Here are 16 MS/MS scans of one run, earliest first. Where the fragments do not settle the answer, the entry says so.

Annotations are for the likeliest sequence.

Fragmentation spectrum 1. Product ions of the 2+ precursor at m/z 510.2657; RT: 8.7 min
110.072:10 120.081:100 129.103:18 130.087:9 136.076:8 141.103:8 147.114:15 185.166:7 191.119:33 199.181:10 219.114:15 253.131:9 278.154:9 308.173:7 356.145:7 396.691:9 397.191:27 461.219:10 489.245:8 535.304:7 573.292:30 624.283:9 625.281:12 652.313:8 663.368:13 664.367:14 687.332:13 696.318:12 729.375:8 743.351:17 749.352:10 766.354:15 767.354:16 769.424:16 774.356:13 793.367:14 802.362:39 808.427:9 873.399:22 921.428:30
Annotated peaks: none
Assignment: unassigned

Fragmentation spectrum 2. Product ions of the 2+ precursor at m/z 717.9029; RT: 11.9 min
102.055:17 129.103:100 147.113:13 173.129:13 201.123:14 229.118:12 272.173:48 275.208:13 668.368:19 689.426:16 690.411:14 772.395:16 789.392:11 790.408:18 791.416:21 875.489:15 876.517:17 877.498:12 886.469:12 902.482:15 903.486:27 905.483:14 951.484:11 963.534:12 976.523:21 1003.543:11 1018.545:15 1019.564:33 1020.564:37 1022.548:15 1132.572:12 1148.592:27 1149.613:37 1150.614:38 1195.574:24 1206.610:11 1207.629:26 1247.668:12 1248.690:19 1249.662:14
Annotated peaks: none
Assignment: no reliable match

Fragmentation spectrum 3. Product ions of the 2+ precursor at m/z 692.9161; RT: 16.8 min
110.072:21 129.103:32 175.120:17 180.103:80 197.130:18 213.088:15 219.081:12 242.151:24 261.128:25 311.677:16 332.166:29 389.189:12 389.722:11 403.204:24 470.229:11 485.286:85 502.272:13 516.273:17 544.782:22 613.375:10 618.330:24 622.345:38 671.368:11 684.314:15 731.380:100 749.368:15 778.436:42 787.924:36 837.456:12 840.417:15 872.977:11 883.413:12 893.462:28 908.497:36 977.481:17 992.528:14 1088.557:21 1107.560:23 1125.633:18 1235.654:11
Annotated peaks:
  129.10 y1-H2O
  613.38 b5
  908.50 b8-NH3
  1125.63 b10
Assignment: RILTEPQSSLIK - possible, 40%
Probably mixed in: IM(ox)AAVLPEKDVDGVHPVNR [z=3] - y1 175.12, b2 261.13, b3 332.17, b4 403.20, y4 485.29, b5 502.27, y5 622.35, y7 778.44, y8 893.46, y9 992.53, y10 1107.56, y11 1235.65

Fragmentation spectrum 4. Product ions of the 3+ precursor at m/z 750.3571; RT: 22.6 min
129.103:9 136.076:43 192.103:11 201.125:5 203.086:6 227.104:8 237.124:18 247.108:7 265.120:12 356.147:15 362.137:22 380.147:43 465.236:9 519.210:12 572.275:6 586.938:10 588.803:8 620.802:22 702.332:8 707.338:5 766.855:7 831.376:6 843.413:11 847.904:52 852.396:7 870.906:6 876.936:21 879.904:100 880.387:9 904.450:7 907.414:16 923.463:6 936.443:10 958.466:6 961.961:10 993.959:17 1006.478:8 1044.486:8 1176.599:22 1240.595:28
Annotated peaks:
  129.10 y1-H2O
  136.08 Y immonium
  203.09 b2
  588.80 y10-NH3²⁺
  876.94 y15²⁺
  958.47 y16²⁺
  1176.60 y10-NH3
Assignment: MAMYPEFEGREDGYKGLQK - possible, 60%
Probably mixed in: YTDLPEEYPHVAEFHTM(ox)R [z=3] - b2 265.12, b3 380.15, y7 907.41, y8 1006.48, y10 1240.60

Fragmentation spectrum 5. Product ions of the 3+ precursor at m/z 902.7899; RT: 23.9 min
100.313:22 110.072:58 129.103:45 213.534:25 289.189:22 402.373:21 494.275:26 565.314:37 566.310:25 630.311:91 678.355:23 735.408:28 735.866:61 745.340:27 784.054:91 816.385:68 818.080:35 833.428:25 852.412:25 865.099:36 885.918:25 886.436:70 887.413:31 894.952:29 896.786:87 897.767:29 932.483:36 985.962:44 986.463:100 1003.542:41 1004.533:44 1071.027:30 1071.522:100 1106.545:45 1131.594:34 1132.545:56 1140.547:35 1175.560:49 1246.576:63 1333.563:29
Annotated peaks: none
Assignment: no peptide assigned

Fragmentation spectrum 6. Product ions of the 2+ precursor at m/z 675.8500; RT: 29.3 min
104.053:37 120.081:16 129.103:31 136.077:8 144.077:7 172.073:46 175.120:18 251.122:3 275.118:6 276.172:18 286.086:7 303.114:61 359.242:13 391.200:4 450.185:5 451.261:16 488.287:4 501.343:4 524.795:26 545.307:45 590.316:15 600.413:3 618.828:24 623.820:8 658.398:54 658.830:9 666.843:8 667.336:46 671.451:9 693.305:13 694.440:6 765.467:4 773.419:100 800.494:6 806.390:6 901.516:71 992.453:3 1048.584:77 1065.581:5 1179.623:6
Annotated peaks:
  175.12 y1
  359.24 y3
  488.29 y4
  618.83 y10²⁺
  666.84 precursor-H2O²⁺
  667.34 precursor-NH3²⁺
  800.49 y6
  992.45 b8
Assignment: NSHPDRREIAR - unlikely, 35%
Probably mixed in: KPLLGNAAEGNYEAVVALAK [z=3] - y5 501.34, y6 600.41, y7 671.45, b8 765.47, b11 1065.58

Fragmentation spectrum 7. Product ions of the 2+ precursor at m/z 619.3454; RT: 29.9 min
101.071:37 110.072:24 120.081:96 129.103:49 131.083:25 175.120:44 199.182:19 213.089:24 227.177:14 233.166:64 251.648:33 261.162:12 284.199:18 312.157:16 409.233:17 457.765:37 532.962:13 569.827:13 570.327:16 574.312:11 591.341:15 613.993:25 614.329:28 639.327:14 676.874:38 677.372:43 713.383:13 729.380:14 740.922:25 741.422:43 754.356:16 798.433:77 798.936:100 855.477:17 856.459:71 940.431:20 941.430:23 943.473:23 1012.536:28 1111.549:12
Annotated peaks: none
Assignment: none found

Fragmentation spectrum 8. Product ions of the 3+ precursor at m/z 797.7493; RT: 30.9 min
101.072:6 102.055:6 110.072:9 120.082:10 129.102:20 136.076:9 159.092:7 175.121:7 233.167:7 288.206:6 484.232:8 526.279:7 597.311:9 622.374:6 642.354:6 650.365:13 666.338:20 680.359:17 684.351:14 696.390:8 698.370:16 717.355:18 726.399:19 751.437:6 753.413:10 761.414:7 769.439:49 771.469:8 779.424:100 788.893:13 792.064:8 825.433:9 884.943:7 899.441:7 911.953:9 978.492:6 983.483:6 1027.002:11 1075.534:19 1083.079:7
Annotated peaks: none
Assignment: no reliable match

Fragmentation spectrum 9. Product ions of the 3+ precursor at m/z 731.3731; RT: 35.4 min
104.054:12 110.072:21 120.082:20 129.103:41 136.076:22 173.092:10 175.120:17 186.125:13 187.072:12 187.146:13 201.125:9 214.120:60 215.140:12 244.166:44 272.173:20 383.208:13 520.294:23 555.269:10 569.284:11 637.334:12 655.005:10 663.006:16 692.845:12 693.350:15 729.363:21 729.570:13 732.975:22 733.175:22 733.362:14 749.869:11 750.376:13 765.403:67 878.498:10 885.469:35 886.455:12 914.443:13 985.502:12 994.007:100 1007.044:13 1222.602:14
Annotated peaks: none
Assignment: unidentified

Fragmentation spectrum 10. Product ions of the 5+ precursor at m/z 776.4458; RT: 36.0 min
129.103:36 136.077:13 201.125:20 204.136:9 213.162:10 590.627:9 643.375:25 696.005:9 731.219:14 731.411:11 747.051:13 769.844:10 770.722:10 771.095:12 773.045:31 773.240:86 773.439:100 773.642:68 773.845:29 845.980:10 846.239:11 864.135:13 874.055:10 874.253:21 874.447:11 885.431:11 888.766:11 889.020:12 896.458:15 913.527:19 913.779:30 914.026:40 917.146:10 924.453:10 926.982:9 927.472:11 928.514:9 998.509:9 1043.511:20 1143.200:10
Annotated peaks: none
Assignment: unassigned

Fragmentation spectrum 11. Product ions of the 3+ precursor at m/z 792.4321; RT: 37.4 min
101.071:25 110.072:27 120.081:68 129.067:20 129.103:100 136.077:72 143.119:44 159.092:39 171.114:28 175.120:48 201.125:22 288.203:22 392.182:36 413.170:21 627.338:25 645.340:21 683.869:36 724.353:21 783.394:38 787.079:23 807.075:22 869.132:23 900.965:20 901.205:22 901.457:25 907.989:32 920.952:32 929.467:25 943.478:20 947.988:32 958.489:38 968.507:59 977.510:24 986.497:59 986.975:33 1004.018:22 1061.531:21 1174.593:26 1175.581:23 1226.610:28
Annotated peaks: none
Assignment: unknown

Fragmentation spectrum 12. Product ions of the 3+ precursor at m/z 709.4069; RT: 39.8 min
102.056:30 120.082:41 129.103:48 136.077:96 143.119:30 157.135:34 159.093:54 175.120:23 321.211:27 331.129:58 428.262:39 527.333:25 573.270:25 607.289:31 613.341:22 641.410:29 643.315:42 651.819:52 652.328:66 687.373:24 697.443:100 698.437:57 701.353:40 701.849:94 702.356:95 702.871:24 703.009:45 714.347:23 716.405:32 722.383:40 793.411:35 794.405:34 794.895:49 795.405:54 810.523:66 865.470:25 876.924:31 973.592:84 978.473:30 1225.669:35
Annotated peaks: none
Assignment: not identified

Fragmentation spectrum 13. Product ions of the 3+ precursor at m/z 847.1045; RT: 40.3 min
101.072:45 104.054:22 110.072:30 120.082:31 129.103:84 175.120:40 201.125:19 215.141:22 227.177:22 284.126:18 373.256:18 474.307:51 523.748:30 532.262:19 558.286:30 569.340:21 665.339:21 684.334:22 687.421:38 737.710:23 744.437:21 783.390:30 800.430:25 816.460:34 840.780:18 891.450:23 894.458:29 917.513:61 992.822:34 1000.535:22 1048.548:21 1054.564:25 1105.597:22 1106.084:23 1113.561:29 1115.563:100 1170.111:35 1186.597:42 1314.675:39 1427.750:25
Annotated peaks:
  101.07 Q immonium
  104.05 M immonium
  110.07 H immonium
  175.12 y1
  215.14 a2
  284.13 int(PGE)
  532.26 y4
  558.29 y9²⁺
  1048.55 y19-NH3²⁺
  1115.56 y9
  1186.60 y10
  1314.68 y11
  1427.75 y12
Assignment: ELSPGETGELVIQAPELMLGYHR - probable, 90%
Order not fixed by the main ion series: E1-V11, P15-L19, G20-H22

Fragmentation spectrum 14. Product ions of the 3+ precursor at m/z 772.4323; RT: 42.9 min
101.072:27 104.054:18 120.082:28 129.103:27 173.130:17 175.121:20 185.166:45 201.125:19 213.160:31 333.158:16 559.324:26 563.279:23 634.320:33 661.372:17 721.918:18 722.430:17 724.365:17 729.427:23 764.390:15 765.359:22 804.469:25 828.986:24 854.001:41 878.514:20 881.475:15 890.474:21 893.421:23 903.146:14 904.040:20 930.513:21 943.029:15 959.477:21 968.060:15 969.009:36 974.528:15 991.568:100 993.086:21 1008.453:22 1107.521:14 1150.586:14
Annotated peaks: none
Assignment: unassigned

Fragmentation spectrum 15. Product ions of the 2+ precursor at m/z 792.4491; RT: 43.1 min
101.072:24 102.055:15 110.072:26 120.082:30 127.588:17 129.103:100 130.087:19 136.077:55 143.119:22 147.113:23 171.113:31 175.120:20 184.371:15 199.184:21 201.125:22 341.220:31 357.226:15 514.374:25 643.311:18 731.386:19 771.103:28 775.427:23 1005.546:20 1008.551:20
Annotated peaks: none
Assignment: none found

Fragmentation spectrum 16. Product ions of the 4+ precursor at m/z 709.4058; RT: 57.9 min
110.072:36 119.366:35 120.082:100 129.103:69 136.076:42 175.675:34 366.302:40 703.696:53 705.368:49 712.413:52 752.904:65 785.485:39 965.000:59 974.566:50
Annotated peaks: none
Assignment: unassigned

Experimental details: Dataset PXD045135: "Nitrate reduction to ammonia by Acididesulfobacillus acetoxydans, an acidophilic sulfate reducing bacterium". The biological material was derived from Acididesulfobacillus acetoxydans. Sample conditions: strain: DSM 29876; material: cells; medium: anoxic basal medium with glycerol and yeast extract; time: mid-exponential phase; treatment: nitrate as electron acceptor (20 mM nitrate). Enzyme: trypsin. Acquisition: HCD on Orbitrap Exploris 480.